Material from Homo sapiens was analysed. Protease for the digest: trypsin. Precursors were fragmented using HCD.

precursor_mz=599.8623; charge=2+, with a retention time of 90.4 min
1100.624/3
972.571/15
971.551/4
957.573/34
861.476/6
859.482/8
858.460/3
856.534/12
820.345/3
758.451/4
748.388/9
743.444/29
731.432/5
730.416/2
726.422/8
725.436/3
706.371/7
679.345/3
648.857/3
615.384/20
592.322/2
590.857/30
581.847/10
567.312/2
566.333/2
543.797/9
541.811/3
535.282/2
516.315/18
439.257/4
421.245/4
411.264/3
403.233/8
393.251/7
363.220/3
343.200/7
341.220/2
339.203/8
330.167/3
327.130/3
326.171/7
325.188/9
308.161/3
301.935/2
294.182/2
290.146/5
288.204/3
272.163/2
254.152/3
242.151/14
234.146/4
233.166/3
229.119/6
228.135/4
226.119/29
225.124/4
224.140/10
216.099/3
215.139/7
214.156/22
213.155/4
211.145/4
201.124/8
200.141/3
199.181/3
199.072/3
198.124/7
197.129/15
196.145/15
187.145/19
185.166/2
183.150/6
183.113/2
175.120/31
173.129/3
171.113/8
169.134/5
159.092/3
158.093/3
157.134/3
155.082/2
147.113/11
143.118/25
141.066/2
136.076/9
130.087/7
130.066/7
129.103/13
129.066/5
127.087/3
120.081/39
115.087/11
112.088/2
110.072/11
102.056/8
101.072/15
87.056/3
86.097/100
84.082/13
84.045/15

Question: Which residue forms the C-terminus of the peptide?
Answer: It is arginine (R).

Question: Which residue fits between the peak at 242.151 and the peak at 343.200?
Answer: Here the gap is 101.049, a match for threonine (T) with its residue mass of 101.048.

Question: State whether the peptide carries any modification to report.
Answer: No.

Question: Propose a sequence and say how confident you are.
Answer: QLTIQVLLDR 99%

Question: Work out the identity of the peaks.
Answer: 84.045 imm. Q-17 | 86.097 imm. L/I | 101.072 a1 | 112.088 imm. R-17 | 158.093 y1-17 | 175.120 y1 | 187.145 int(LT-28) | 197.129 int(LT-18) | 200.141 int(QV-28) | 201.124 int(LD-28) | 214.156 a2 | 215.139 int(LT) | 224.140 b2-18 | 225.124 b2-17 | 228.135 int(QV) | 229.119 int(LD) | 242.151 b2 | 290.146 y2 | 325.188 b3-18 | 326.171 b3-17 | 341.220 int(IQV) | 343.200 b3 | 363.220 y6-18^2+ | 403.233 y3 | 439.257 b4-17 | 516.315 y4 | 566.333 b5-18 | 567.312 b5-17 | 590.857 precursor-18^2+ | 615.384 y5 | 725.436 y6-18 | 726.422 y6-17 | 743.444 y6 | 856.534 y7 | 957.573 y8

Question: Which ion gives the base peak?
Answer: That's imm. L/I at m/z 86.097, in other words the immonium ion of leucine or isoleucine.

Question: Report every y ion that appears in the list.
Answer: y1, y2, y3, y4, y5, y6, y7 and y8.

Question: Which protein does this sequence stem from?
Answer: Vacuolar protein sorting-associated protein 16 homolog (VPS16, Q9H269), residues 447 to 456.